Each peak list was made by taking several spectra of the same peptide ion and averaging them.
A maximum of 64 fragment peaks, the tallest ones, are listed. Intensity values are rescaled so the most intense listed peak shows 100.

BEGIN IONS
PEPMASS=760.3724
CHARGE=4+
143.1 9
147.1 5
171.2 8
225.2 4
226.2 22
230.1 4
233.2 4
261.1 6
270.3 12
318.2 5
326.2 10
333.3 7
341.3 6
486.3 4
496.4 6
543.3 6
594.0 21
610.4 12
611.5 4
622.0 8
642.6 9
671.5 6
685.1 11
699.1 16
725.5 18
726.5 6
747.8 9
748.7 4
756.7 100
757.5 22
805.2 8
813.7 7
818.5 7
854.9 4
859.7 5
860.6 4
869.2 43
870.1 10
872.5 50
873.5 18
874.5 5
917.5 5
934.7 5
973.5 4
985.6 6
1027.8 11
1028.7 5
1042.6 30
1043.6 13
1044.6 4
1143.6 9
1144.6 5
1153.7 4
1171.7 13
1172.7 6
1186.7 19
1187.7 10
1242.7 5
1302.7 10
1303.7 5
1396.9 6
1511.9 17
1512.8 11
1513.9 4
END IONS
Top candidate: GLVVGLNHHSGDPIDPQMEGIFDNYSVK (99%)
Modified residues: none
Formula: C134H204N36O43S
Theoretical neutral mass: 3037.4604 Da
Share of listed intensity explained: 71%
Bond coverage: 17 of 27
Assignments: 143.1 = a2; 147.1 = y1; 171.2 = b2; 270.3 = b3; 333.3 = y3; 496.4 = y4; 594.0 = b12++; 610.4 = y5; 611.5 = y5 13C; 642.6 = b13++; 699.1 = b14++; 725.5 = y6; 726.5 = y6 13C; 756.7 = b15++; 805.2 = b16++; 869.2 = b17++; 872.5 = y7; 873.5 = y7 13C; 934.7 = b18++; 985.6 = y8; 1027.8 = b20++; 1042.6 = y9; 1043.6 = y9 13C; 1153.7 = y10-H2O; 1171.7 = y10; 1172.7 = y10 13C; 1186.7 = b12; 1187.7 = b12 13C; 1302.7 = y11; 1303.7 = y11 13C; 1396.9 = b14; 1511.9 = b15; 1512.8 = b15 13C

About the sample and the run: The material is from Zea mays. Tandem mass spectra were obtained by HCD. Fragments were measured at unit resolution, so match them within 0.5 m/z.